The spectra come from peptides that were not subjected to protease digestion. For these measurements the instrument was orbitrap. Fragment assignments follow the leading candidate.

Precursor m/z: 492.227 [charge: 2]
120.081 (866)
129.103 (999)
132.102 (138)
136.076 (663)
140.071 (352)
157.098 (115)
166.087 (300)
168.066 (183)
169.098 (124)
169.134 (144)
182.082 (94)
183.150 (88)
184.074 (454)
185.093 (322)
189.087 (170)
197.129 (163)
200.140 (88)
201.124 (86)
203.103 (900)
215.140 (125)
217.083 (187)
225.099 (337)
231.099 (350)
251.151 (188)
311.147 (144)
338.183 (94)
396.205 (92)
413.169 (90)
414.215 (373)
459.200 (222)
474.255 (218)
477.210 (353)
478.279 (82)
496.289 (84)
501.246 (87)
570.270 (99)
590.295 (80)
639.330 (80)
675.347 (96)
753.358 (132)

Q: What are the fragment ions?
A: 166.087 -> y1 +F, 477.210 -> y4 +HSS, 590.295 -> y5 +I, 753.358 -> y6 +Y, 231.099 -> b2 +TE, 459.200 -> y4-H2O, 203.103 -> a2, 338.183 -> internal IHS, 414.215 -> internal YIH, 501.246 -> internal YIHS, 120.081 -> F immonium, 136.076 -> Y immonium

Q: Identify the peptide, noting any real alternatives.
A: TEYIHSSF (secure)